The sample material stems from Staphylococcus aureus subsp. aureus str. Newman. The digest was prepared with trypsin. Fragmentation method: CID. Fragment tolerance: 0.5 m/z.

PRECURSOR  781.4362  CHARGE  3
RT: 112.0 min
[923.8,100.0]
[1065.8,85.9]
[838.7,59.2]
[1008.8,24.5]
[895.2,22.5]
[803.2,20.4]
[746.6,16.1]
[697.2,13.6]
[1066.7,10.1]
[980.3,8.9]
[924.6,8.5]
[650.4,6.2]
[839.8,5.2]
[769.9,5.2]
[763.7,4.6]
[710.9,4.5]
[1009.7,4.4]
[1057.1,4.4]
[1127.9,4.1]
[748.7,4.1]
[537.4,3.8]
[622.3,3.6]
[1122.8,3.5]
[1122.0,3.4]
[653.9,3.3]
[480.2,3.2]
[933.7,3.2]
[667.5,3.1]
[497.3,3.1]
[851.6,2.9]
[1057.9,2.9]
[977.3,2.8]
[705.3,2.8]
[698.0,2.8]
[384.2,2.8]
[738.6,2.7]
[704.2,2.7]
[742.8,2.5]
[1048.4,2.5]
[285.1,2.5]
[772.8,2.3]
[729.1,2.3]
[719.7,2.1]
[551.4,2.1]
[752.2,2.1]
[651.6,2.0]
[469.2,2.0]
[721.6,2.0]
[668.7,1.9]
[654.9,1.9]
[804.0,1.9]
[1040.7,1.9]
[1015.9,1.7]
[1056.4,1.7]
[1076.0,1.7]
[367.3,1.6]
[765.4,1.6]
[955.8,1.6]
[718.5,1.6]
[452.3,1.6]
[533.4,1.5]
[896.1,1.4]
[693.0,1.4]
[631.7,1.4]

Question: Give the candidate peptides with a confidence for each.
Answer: VLNGLGIALVSTSEGVITDKEAR
Probability correct: 99%

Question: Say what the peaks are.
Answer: 697.2 (y(13) 2+); 746.6 (y(14) 2+); 803.2 (y(15) 2+); 838.7 (y(16) 2+); 895.2 (y(17) 2+); 923.8 (y(18) 2+); 980.3 (y(19) 2+); 1008.8 (y(20) 2+); 1065.8 (y(21) 2+); 1122.0 (y(22) 2+); 384.2 (b(4)); 497.3 (b(5)); 667.5 (b(7)); 738.6 (b(8)); 851.6 (b(9)); 480.2 (b(5)-NH3); 650.4 (b(7)-NH3); 933.7 (b(10)-NH3)

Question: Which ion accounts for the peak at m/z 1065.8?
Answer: The ion observed at m/z 1065.8 is y(21) 2+. It represents the last 21 residues (NGLGIALVSTSEGVITDKEAR), charge 2+.

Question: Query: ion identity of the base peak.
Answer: m/z 923.8: y(18) 2+, the last 18 residues (GIALVSTSEGVITDKEAR), charge 2+.

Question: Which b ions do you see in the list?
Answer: b4, b5, b7, b8 and b9.

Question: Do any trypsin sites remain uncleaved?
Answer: Yes, 1; the enzyme did not cut after K20.